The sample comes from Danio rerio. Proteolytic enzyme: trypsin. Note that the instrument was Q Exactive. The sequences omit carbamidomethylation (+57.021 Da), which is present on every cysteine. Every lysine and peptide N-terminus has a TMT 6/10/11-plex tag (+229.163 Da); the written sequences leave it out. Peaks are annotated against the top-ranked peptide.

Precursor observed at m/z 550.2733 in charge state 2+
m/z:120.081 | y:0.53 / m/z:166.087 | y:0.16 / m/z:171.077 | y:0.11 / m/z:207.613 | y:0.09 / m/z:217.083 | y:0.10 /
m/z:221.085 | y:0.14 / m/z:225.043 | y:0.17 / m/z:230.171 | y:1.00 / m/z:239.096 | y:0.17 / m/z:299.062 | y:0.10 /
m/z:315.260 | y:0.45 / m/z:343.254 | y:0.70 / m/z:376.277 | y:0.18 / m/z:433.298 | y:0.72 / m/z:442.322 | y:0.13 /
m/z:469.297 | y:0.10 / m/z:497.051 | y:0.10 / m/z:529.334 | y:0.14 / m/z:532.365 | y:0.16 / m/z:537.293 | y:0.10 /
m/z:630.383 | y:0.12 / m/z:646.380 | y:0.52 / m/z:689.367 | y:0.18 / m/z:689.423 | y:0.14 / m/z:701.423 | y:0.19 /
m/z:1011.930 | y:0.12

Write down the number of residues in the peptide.
It contains 7 residues.

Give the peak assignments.
y1+ +F 166.087; b1+ +I 343.254; b2+ +W 529.334; b3+ +C 689.367; a1+ 315.260; imm F 120.081; tag ion 230.171

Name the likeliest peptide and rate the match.
IWCGSTF - 90%

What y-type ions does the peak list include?
y1.

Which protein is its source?
Novel protein (si:ch211-240l19.6, Q5RI59), residues 53 to 59; number of other genes with the same peptide: 1.

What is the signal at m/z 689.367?
Assignment for m/z 689.367: b3+, i.e. the first 3 residues (IWC), charge 1+.